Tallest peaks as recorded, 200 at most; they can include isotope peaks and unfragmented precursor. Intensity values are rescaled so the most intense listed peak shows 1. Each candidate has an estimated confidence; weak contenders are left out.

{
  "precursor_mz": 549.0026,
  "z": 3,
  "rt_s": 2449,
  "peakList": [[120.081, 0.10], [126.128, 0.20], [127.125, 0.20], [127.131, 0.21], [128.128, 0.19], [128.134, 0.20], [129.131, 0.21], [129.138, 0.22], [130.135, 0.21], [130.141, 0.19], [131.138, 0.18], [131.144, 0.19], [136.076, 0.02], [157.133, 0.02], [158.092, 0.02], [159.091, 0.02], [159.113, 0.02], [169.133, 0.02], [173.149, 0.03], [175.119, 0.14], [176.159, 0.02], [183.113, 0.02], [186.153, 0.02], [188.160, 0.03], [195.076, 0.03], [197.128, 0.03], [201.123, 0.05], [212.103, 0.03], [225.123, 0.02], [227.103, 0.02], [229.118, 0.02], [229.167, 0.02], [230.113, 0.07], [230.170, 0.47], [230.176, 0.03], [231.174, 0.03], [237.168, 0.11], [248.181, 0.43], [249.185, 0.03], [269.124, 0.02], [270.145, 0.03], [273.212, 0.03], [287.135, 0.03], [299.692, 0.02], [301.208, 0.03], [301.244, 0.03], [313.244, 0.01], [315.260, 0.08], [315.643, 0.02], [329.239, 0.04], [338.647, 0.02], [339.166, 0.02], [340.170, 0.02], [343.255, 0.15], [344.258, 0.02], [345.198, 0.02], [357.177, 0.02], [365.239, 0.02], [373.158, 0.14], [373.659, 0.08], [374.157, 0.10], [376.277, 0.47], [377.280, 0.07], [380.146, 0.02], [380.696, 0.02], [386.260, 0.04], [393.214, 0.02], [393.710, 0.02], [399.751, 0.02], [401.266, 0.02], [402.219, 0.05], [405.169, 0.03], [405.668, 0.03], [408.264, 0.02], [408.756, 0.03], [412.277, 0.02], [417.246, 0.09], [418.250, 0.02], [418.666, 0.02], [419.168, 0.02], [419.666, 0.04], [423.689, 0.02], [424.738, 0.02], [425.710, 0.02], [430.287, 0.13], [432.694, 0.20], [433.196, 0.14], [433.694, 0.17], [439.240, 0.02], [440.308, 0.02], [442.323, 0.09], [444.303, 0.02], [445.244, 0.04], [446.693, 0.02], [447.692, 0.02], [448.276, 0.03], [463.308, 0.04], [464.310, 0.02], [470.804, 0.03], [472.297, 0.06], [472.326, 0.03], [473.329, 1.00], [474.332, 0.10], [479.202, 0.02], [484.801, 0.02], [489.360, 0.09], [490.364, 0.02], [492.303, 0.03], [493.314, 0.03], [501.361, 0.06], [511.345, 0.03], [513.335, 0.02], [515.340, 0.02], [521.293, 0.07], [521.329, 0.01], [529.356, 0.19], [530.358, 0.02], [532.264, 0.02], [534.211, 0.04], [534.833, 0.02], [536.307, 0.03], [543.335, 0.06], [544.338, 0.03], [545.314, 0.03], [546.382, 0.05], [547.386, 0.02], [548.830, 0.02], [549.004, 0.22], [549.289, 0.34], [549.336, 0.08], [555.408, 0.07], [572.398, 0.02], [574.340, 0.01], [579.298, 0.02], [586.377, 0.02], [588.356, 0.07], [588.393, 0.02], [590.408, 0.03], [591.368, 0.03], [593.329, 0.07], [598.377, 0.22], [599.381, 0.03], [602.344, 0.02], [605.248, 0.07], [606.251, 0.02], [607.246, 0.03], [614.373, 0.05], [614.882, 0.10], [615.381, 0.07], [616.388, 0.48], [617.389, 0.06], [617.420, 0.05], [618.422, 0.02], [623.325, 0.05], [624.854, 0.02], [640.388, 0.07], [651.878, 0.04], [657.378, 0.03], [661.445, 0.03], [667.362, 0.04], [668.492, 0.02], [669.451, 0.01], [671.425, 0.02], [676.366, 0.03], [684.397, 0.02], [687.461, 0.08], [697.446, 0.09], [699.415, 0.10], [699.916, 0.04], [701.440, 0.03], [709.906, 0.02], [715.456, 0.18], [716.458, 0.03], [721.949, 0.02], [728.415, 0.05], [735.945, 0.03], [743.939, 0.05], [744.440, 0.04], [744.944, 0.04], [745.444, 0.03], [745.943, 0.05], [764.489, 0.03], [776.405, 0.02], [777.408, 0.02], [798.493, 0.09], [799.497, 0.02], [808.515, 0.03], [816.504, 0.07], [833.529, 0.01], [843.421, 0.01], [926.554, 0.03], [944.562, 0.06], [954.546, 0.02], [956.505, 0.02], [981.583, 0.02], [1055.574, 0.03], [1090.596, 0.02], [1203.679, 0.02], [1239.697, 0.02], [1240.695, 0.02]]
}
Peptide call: (+229.16)-LSVSVTQLDPK(+229.16), probability 99%
Mods: a TMT 6/10/11-plex tag on the N-terminus and a TMT 6/10/11-plex tag on K11
Molecular formula: C68[13C]8H131N15[15N]2O22
Theoretical neutral mass: 1643.9864 Da
Precursor mass error: -0.2 ppm
Share of listed intensity explained: 55%
Source protein: Actin-binding protein WASF1 (Wasf1, Q5BJU7)
Residues: 76-86
Ion assignments:
* 473.329 = y2+
* 616.388 = b4+
* 230.170 = intact tag
* 376.277 = y1+
* 598.377 = b4-H2O+
* 549.004 = parent+++
* 129.138 = reporter
* 130.135 = reporter
* 127.131 = reporter
* 129.131 = reporter
* 128.134 = reporter
* 126.128 = reporter
* 127.125 = reporter
* 130.141 = reporter
* 128.128 = reporter
* 529.356 = b3+
* 131.144 = reporter
* 131.138 = reporter
* 715.456 = b5+
* 343.255 = b1+
* 430.287 = b2+
* 237.168 = y2++
* 474.332 = y2+ 13C
* 798.493 = b6-H2O+
* 697.446 = b5-H2O+
* 315.260 = a1+
* 687.461 = a5+
* 549.336 = parent+++ 13C
* 588.356 = y3+
* 230.113 = TQ internal
* 816.504 = b6+
* 377.280 = y1+ 13C
* 501.361 = a3+
* 944.562 = b7+
* 617.389 = b4+ 13C
* 201.123 = VT internal
* 651.878 = y10++
* 716.458 = b5+ 13C
* 212.103 = TQ-H2O internal
* 701.440 = y4+
* 511.345 = b3-H2O+
* 599.381 = b4-H2O+ 13C
* 926.554 = b7-H2O+
* 231.174 = intact tag 13C
* 588.393 = a4+
* 183.113 = VT-H2O internal
* 530.358 = b3+ 13C
* 799.497 = b6-H2O+ 13C
* 412.277 = b2-H2O+
* 229.118 = LD internal
* 344.258 = b1+ 13C
* 357.177 = QLD internal

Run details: Material from Rattus norvegicus was analysed. The sample: material: whole brain. Protease used: trypsin. Setup: Orbitrap Fusion, HCD.